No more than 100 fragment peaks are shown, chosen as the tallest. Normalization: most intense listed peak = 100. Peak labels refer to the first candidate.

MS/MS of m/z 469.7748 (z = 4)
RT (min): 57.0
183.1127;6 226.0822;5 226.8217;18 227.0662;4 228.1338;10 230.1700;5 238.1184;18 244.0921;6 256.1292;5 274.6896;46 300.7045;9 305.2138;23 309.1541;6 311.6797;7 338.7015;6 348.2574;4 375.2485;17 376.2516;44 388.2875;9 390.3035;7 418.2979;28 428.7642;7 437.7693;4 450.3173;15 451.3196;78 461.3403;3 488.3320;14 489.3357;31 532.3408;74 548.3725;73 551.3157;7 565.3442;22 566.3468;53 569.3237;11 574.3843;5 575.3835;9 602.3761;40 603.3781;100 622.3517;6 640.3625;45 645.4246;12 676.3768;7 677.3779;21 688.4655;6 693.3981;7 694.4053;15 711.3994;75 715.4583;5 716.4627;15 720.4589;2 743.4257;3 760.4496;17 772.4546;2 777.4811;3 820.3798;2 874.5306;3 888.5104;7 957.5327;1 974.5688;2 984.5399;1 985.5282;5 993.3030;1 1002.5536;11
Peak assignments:
451.3196	y1
548.3725	y2
274.6896	y2(2+)
720.4589	y4
777.4811	y5
874.5306	y6
437.7693	y6(2+)
418.2979	b1
532.3408	b2
645.4246	b3
760.4496	b4
888.5104	b5
1002.5536	b6
428.7642	y6-18(2+)
743.4257	b4-17
984.5399	b6-18
985.5282	b6-17
390.3035	a1
238.1184	int. PGT-18
256.1292	int. PGT
305.2138	whole tag
Candidates, best first:
1. (tmtpro)-LNIDQNPGTAPK(tmtpro) (confidence 99%)
PTMs: a TMTpro tag on the N-terminus and a TMTpro tag on K12 | Calculated monoisotopic mass: 1875.0711 Da | Neutral mass: 1875.070 Da | Residues whose order the peaks leave open: T9-A10

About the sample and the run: Proteins were digested with trypsin. The experiment used Orbitrap Fusion Lumos as its mass spectrometer.